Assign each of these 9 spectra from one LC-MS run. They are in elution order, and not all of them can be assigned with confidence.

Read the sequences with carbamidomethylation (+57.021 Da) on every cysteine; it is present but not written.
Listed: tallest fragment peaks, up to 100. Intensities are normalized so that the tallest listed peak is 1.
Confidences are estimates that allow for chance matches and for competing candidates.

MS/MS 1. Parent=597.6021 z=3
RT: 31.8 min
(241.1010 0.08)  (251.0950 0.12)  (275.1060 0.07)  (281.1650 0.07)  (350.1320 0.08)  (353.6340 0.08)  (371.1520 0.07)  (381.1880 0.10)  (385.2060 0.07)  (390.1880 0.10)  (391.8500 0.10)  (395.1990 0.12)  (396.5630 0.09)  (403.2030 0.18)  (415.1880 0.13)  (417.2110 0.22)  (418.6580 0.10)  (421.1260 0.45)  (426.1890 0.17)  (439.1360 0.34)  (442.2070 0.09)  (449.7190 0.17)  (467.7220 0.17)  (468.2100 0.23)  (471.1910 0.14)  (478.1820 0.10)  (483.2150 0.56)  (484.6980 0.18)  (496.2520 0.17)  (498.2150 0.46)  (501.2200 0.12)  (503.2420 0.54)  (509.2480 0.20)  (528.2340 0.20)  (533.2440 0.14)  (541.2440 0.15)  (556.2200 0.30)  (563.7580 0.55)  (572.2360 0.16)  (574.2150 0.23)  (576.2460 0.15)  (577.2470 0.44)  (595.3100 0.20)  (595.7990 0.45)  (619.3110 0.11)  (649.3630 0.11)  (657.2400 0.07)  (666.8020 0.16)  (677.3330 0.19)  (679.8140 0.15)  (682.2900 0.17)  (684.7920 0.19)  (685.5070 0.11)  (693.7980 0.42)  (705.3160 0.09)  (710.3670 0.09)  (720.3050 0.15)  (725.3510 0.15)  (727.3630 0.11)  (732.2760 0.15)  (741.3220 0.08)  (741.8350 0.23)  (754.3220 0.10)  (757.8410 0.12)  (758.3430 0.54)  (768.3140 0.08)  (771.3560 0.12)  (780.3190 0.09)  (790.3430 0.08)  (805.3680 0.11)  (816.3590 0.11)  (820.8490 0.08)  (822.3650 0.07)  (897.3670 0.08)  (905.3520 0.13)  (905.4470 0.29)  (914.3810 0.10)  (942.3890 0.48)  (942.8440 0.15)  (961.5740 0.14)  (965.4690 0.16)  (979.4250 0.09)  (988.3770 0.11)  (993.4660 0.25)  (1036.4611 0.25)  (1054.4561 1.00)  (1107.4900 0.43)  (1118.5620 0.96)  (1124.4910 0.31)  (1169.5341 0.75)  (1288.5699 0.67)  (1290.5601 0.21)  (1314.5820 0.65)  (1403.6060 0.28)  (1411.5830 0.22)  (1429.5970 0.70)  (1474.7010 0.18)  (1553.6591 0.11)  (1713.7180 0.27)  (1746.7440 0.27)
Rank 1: ADIDYALAEAHTTYGR with an aluminium ion in place of three protons (+23.958 Da) (unlocalised)
Chance of being right: 40%
Peaks accounted for:
y3: 395.1990
y4: 496.2520
y7^2+: 403.2030
y8^2+: 467.7220
y9^2+: 503.2420
y10: 1118.5620
y11^2+: 595.3100
b4: 439.1360
b14^2+: 780.3190
b4-H2O: 421.1260
b7-H2O: 768.3140

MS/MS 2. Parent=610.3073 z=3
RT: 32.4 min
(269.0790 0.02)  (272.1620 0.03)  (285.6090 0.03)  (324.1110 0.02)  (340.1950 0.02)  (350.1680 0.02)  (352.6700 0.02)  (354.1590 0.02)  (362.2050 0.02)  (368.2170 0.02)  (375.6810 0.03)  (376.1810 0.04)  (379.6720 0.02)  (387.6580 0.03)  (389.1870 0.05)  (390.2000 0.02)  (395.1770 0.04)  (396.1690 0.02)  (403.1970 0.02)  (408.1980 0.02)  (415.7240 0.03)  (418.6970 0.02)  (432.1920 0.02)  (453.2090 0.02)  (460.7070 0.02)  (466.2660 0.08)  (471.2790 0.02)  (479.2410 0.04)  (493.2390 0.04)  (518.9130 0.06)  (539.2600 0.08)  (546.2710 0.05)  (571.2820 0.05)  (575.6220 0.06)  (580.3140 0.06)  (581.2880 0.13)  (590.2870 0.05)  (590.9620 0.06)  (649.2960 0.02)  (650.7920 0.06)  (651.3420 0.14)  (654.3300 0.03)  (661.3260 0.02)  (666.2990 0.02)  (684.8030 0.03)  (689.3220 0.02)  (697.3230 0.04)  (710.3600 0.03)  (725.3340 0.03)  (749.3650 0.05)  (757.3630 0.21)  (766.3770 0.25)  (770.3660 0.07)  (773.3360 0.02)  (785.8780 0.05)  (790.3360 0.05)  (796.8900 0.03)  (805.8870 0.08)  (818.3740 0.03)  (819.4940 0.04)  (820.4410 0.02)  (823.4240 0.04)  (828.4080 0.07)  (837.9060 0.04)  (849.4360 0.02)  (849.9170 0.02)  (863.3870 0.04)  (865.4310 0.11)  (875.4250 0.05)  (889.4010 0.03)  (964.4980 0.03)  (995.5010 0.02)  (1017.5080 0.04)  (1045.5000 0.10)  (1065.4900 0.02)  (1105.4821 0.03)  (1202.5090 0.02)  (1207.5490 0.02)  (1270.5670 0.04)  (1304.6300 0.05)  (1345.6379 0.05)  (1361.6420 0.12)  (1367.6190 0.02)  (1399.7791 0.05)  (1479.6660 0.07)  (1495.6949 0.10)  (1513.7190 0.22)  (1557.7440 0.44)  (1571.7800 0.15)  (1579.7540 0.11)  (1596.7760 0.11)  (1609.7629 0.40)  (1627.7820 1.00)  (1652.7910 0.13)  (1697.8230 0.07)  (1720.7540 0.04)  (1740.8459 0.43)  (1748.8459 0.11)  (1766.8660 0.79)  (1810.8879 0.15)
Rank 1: IGTPVGSQTVVDANGYVK with an aluminium ion in place of three protons (+23.958 Da) (unlocalised)
Chance of being right: 40%
Peaks accounted for:
y4: 466.2660
y5: 580.3140
y6: 651.3420
y7: 790.3360
y8: 889.4010
y12: 1304.6300
y13: 1361.6420
y15: 1557.7440
b3: 272.1620
y15-H2O^2+: 770.3660
y17-H2O: 1697.8230
y17-NH3^2+: 849.9170
b9-H2O: 823.4240
b14-H2O: 1345.6379

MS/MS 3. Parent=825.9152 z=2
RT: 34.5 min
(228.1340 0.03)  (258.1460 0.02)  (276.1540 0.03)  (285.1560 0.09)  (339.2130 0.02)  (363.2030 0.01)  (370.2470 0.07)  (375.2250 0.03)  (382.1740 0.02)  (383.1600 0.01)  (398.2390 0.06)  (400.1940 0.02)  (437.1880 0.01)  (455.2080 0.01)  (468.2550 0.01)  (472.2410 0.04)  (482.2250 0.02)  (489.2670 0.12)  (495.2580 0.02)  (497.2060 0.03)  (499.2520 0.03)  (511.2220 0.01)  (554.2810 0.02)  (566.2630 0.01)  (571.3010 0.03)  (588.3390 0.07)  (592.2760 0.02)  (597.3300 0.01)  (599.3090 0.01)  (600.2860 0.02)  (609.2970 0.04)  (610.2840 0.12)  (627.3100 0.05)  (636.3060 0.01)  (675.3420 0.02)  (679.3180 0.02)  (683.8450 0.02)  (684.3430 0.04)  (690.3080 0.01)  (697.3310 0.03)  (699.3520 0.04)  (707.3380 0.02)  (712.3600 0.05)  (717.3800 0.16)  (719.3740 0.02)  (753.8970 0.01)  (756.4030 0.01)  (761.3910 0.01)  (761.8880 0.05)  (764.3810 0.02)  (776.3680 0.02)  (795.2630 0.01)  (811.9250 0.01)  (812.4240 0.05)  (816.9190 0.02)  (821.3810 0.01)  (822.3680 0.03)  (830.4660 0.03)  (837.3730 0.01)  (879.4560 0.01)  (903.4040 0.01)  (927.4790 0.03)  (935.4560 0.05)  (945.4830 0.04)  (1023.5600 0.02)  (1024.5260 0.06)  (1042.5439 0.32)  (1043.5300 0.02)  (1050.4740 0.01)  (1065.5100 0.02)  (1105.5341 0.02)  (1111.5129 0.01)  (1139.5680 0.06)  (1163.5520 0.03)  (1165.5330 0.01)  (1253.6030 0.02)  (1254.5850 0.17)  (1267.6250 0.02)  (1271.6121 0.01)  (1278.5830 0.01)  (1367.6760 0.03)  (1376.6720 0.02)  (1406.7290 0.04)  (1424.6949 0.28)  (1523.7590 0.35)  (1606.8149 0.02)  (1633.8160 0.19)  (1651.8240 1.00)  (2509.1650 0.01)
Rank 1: GAVGIND(-h2o)PDIEVNVEK
Chance of being right: 70%
Other candidates: GAVGINDPD(-h2o)IEVNVEK, probability 20%
These differ only in where the modification sits.
Peaks accounted for (first sequence):
y2: 276.1540
y3: 375.2250
y4: 489.2670
y5: 588.3390
y6: 717.3800
y7: 830.4660
y8: 945.4830
y9: 1042.5439
y10: 1139.5680
y11: 1253.6030
y11^2+: 627.3100
y12^2+: 683.8450
y13^2+: 712.3600
y14^2+: 761.8880
b3: 228.1340
b4: 285.1560
b5: 398.2390
b7: 609.2970
b9: 821.3810
y2-H2O: 258.1460
y4-NH3: 472.2410
y5-NH3: 571.3010
y8-H2O: 927.4790
y9-H2O: 1024.5260
y12-NH3^2+: 675.3420
b6-NH3: 495.2580
b7-NH3: 592.2760
a5: 370.2470
precursor-H2O^2+: 816.9190
GIND(-h2o) internal: 382.1740
PDIEV internal: 554.2810

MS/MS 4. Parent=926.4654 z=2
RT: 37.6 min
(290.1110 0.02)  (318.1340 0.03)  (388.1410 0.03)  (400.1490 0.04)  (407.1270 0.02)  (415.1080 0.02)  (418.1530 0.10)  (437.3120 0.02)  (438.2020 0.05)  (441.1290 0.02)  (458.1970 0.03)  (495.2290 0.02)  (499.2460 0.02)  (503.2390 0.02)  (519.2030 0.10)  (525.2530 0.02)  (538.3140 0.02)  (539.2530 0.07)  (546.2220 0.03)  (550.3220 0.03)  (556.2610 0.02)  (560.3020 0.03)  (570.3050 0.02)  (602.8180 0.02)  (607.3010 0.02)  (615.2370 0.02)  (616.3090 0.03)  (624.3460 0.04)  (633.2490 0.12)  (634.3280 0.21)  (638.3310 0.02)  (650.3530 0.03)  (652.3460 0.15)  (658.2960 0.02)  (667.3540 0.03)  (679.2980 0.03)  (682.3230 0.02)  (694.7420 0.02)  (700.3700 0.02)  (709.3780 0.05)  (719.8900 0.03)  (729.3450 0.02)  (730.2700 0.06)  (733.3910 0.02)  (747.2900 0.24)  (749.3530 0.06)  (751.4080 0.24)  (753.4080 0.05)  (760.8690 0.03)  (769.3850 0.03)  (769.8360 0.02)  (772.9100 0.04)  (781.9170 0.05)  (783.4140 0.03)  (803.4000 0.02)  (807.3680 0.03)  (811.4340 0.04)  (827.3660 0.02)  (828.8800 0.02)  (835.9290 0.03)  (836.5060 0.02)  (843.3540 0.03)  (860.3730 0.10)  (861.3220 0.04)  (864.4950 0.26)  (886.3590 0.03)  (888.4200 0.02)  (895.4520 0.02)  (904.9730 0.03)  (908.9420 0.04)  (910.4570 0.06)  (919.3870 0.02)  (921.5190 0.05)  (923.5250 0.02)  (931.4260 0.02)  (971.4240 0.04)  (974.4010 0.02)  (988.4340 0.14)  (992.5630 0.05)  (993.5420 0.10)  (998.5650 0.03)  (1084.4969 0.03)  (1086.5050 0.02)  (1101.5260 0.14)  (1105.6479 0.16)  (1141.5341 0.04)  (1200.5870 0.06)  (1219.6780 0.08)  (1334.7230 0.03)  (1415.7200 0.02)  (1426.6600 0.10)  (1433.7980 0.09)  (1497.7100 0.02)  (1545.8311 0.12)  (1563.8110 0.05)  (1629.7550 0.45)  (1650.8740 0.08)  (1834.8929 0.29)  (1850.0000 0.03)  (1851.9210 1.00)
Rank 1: SNHVTIVLGAINNTQSN(-nh3)S
Chance of being right: 70%
Peaks accounted for:
y4: 418.1530
y5: 519.2030
y6: 633.2490
y7: 747.2900
y8: 860.3730
y9: 931.4260
y10: 988.4340
y11: 1101.5260
y12: 1200.5870
y16: 1650.8740
b4: 438.2020
b5: 539.2530
b6: 652.3460
b7: 751.4080
b8: 864.4950
b9: 921.5190
b10: 992.5630
b11: 1105.6479
b12: 1219.6780
b13^2+: 667.3540
b15^2+: 781.9170
y4-H2O: 400.1490
y6-H2O: 615.2370
y7-NH3: 730.2700
y8-NH3: 843.3540
y10-NH3: 971.4240
y11-NH3: 1084.4969
b6-H2O: 634.3280
b7-H2O: 733.3910
b14-NH3^2+: 709.3780
b15-NH3: 1545.8311
b15-H2O^2+: 772.9100
a6: 624.3460
precursor: 1851.9210
NNTQ internal: 458.1970

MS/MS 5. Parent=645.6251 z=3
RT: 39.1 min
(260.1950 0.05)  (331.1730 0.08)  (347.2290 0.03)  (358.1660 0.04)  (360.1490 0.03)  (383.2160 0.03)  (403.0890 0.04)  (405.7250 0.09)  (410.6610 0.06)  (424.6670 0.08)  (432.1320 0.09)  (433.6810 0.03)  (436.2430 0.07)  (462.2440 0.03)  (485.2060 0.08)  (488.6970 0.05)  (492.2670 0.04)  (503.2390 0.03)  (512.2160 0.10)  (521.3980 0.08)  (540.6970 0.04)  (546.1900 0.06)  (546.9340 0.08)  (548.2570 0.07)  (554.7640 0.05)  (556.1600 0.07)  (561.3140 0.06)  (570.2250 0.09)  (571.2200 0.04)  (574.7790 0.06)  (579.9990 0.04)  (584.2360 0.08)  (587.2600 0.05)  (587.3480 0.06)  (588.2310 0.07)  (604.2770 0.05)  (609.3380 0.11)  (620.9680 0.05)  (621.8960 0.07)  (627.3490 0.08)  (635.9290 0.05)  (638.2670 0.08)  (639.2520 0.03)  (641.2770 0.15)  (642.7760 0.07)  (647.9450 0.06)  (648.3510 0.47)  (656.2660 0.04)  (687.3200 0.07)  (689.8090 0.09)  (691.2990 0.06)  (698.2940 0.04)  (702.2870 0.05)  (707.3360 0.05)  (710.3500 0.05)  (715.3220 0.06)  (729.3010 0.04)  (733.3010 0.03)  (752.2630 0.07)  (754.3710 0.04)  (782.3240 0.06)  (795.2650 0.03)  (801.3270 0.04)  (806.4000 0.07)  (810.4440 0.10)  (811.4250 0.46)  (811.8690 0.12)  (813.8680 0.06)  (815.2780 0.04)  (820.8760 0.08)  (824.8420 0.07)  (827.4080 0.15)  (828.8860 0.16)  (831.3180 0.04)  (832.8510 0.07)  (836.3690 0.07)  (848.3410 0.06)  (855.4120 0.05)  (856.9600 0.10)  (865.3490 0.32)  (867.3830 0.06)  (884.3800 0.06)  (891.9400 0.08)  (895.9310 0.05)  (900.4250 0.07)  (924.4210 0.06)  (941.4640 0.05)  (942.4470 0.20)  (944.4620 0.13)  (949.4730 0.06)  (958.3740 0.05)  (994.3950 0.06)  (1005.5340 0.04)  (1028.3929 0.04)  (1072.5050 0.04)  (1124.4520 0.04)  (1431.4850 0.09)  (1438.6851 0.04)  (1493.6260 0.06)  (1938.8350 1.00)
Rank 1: YDPFNNNQMYSVN(deam)SIK
Chance of being right: 98%
Peaks accounted for:
y2: 260.1950
y3: 347.2290
y5: 561.3140
y6: 648.3510
y7: 811.4250
y8: 942.4470
y14^2+: 828.8860
b7: 865.3490
b9: 1124.4520
b6-H2O: 733.3010
PFNNN internal: 587.2600

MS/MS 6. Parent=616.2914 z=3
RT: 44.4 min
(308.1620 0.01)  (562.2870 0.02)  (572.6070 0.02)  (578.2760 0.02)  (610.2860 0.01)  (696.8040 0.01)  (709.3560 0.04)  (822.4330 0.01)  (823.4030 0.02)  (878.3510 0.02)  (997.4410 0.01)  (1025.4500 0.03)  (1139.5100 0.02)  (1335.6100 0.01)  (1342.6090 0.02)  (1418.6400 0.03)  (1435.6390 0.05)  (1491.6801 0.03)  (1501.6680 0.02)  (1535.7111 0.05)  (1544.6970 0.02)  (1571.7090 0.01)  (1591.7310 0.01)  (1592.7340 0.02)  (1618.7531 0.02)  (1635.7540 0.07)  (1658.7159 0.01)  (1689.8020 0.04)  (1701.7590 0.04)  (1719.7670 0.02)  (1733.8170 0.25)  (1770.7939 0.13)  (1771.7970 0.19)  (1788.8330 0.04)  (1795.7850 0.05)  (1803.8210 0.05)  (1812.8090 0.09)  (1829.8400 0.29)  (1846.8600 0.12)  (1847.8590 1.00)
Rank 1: NPTVTTPEFLFTNAEK and a potassium ion in place of a proton (+37.956 Da), position not fixed by the fragments
Chance of being right: 40%
Peaks accounted for:
y5: 562.2870
y6: 709.3560
y7: 822.4330
y12: 1435.6390
y14: 1635.7540
y15^3+: 578.2760
b8: 878.3510
b9: 1025.4500
b14: 1571.7090
y12-NH3: 1418.6400
y14-NH3: 1618.7531
a9: 997.4410
precursor-H2O^3+: 610.2860
precursor: 1846.8600

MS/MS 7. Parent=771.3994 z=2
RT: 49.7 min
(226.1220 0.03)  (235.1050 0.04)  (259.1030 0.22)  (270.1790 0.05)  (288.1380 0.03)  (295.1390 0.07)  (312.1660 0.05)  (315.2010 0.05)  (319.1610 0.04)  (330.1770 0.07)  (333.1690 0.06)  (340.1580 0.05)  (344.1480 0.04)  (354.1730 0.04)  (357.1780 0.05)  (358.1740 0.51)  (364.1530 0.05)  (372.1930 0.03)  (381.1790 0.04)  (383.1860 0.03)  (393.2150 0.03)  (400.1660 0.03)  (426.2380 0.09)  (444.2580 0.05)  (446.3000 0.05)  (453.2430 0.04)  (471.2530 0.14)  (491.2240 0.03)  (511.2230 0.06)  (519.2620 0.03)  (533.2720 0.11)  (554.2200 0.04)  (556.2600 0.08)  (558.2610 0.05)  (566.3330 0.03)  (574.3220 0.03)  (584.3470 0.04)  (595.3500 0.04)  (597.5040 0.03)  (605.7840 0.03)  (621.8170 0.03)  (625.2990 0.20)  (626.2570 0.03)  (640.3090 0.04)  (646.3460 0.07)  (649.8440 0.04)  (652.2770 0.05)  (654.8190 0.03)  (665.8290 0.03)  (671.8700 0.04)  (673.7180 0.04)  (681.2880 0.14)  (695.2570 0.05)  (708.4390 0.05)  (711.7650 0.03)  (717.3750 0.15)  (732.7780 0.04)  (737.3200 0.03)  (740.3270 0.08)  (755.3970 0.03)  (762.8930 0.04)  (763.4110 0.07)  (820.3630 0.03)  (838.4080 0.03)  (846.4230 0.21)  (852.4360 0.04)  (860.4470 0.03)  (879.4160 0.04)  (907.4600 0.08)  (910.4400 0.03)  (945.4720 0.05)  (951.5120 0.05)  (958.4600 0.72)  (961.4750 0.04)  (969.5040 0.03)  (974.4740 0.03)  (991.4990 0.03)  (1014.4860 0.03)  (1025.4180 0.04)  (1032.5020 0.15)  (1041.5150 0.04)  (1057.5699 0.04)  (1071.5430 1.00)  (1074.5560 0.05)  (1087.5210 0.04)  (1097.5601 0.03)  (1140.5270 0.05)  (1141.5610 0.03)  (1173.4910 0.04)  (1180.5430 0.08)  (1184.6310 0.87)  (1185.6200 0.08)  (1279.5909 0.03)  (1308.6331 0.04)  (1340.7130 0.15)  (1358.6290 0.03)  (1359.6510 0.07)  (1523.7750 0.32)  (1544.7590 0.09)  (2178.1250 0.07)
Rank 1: SNGVILDNWD(-h2o)LSVK
Chance of being right: 15%
Other candidates: SNGVILD(-h2o)NWDLSVK, probability 15%; SNGVILDNWDLS(-h2o)VK, probability 10%
These differ only in where the modification sits.
Peaks accounted for (first sequence):
y4: 446.3000
y8: 958.4600
y9: 1071.5430
y10: 1184.6310
y12: 1340.7130
b3: 259.1030
b4: 358.1740
b5: 471.2530
b6: 584.3470
y3-H2O: 315.2010
b4-H2O: 340.1580
b5-H2O: 453.2430
b6-H2O: 566.3330
b12-NH3: 1279.5909
a4: 330.1770
precursor-NH3^2+: 762.8930
GVI internal: 270.1790

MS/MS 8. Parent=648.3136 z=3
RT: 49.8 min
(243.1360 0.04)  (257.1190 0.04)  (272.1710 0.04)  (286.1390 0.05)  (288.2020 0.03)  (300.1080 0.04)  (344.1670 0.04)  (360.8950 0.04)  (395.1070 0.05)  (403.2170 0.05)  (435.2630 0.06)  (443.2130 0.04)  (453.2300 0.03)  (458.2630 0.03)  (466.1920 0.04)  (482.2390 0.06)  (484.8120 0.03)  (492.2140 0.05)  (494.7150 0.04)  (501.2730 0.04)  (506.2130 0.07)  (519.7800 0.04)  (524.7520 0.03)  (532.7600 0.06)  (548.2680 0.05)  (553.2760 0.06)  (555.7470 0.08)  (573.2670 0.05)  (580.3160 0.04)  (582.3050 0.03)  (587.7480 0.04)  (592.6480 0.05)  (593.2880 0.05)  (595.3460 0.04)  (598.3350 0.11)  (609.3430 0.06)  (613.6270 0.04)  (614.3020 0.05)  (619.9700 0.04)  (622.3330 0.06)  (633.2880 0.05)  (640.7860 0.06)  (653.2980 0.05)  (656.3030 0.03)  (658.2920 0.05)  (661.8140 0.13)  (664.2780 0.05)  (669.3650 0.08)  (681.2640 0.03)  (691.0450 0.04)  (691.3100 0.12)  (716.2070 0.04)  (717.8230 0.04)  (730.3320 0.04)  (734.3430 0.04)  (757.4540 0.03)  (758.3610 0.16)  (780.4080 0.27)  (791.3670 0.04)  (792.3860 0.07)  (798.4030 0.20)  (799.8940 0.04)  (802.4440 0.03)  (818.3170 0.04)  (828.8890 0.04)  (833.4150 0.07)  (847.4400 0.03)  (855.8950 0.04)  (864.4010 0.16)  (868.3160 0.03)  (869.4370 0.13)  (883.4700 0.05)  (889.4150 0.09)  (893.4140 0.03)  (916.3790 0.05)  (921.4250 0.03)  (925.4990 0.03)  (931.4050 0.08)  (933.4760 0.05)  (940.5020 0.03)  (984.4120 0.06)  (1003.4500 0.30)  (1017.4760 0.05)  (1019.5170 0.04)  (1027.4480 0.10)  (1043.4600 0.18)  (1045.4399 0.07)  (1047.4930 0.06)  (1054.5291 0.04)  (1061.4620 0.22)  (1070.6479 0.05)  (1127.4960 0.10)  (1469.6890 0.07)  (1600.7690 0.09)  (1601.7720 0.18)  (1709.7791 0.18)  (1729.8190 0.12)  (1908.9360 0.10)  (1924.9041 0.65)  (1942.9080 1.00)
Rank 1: not identified

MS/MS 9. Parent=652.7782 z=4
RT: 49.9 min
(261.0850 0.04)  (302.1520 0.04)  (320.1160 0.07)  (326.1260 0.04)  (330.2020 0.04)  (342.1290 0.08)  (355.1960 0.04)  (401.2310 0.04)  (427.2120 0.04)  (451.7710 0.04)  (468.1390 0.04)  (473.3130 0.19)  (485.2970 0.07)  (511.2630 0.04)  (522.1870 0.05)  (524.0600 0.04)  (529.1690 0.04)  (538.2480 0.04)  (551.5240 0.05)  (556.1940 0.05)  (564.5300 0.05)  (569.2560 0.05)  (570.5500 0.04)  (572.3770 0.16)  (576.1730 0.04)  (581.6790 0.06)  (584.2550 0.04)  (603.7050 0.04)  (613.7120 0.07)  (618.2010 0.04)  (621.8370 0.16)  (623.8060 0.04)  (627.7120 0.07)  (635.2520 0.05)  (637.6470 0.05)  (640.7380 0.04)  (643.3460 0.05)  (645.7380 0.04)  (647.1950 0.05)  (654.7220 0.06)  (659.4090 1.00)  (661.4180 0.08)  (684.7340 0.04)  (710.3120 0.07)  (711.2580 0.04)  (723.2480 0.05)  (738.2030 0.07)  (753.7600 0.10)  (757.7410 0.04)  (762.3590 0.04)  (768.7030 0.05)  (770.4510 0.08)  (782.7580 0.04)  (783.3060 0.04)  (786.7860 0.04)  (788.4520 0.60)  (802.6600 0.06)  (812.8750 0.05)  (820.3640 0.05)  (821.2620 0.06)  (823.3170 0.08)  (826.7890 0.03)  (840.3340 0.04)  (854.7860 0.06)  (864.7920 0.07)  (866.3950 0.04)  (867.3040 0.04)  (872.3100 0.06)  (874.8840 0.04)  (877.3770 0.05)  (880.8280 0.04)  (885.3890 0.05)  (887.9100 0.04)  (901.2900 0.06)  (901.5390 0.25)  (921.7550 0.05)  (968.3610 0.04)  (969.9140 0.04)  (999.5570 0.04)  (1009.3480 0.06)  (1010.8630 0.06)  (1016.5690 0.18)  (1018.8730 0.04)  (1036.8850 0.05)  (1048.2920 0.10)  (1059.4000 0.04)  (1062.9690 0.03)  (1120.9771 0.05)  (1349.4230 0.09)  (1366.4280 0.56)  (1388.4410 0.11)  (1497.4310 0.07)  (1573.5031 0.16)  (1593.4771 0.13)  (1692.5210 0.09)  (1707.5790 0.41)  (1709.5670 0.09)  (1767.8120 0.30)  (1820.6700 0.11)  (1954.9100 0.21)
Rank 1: GFDYGNNAM(ox)DINPEDIESVNVLK with a calcium ion in place of two protons (+37.947 Da) (unlocalised)
Chance of being right: 40%
Peaks accounted for:
y4: 473.3130
y5: 572.3770
y6: 659.4090
y6^2+: 330.2020
y7: 788.4520
y8: 901.5390
y9: 1016.5690
y11^2+: 621.8370
y15^2+: 885.3890
y17: 1954.9100
b15: 1707.5790
b16: 1820.6700
y7-H2O: 770.4510
b9-H2O: 968.3610
b12-NH3: 1349.4230
PED internal: 342.1290
PEDIE internal: 584.2550

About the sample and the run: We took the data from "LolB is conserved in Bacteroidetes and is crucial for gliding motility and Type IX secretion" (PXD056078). The biological source of the sample is Flavobacterium johnsoniae. Protease for the digest: trypsin. MS/MS acquired on timsTOF Pro.